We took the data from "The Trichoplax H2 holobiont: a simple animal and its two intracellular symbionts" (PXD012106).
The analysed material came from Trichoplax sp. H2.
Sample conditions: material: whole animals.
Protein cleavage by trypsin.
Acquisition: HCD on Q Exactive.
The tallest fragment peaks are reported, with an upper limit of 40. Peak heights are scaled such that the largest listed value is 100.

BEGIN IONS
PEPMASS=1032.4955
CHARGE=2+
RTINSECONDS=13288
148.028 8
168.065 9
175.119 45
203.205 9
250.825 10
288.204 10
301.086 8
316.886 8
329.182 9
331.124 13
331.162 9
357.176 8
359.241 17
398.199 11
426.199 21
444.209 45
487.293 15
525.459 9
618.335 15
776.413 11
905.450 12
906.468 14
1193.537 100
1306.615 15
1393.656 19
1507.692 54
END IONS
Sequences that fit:
1. ISGADINSIC[+57.0215]QESAMQAIR (firm)
PTMs: carbamidomethylation on C10
Matched intensity: 81%
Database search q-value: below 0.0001
Protein: AAA+ ATPase domain-containing protein (TRIADDRAFT_50249, B3RW83)
Position in protein: 344-362
Order not shown by the fragments: I1-A4, C10-Q11, S13-A14
What each peak is:
ion	m/z
y1	175.12
y2	288.20
y3	359.24
y4	487.29
y5	618.34
y7	776.41
y8	905.45
y10	1193.54
y11	1306.62
y12	1393.66
y13	1507.69
b4	329.18
b5	444.21
b5-H2O	426.20
int(SGAD)	331.12
int(GADI)	357.18